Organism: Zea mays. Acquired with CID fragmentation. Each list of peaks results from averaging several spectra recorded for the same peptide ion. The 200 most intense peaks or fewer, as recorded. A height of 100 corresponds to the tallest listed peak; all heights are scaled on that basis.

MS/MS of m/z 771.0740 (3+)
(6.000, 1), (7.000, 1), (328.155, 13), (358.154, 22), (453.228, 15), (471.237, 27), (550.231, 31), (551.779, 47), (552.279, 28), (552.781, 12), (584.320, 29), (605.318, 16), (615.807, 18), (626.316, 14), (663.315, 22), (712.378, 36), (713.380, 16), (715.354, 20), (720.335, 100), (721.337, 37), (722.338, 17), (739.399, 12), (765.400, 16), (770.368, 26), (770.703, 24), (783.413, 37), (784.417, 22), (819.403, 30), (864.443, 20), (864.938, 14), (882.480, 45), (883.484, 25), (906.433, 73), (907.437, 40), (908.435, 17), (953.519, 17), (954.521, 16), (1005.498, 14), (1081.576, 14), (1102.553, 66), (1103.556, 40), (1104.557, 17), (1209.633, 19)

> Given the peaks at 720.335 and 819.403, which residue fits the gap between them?
Gap 99.068: valine (V), residue mass 99.068.

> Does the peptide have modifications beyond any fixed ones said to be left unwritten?
Yes, namely carbamidomethylation on C18.

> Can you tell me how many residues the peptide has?
A total of 22 residues.

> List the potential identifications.
EDLLLQAVAQQPVSVGIC(cam)GSAR
Assignment confidence: 0.99

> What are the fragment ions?
328.155: int. AQQ, 358.154: b3, 453.228: b4-H2O, 471.237: b4, 550.231: y5, 551.779: y11++, 552.279: y11++ M+1, 552.781: y11++ M+2, 584.320: b5, 615.807: y12++, 663.315: y6, 712.378: b6, 713.380: b6 M+1, 715.354: y14++, 720.335: y7, 721.337: y7 M+1, 722.338: y7 M+2, 783.413: b7, 784.417: b7 M+1, 819.403: y8, 882.480: b8, 883.484: b8 M+1, 906.433: y9, 907.437: y9 M+1, 908.435: y9 M+2, 953.519: b9, 954.521: b9 M+1, 1005.498: y10, 1081.576: b10, 1102.553: y11, 1103.556: y11 M+1, 1104.557: y11 M+2, 1209.633: b11

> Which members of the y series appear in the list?
y5, y6, y7, y8, y9, y10, y11, y12 and y14.